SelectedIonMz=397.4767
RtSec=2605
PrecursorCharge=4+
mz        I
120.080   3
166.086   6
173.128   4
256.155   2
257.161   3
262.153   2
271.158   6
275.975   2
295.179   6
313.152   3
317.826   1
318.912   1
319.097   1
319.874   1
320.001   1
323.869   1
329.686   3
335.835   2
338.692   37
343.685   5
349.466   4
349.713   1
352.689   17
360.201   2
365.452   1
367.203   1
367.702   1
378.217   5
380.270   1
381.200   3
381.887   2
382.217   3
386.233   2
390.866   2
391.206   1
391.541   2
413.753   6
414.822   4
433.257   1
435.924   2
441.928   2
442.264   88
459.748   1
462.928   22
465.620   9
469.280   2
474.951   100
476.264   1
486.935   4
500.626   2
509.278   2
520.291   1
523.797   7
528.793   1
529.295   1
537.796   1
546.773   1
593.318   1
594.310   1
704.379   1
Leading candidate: SLRSPYGGGRPGRVK, probability 0.99
Formula: C68H115N25O19; Monoisotopic mass: 1585.8801 Da; Precursor error: -1.5 ppm; Share of listed intensity explained: 43%; Neutral mass: 1585.878 Da
Labelled peaks: {"a_2+": 173.128, "y_7+++": 257.161, "b_5-H2O++": 262.153, "b_5++": 271.158, "y_9+++": 295.179, "b_6-H2O++": 343.685, "b_6++": 352.689, "b_7++": 381.200, "y_11+++": 381.887, "y_8++": 413.753, "y_9++": 442.264, "y_13+++": 462.928, "y_14+++": 500.626, "y_10++": 523.797, "b_6+": 704.379}

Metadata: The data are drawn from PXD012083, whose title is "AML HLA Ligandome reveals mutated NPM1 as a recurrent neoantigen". The sample analysed here came from Homo sapiens. Data were acquired on peptides that had not been treated with a protease. Fragment ions were generated by CID.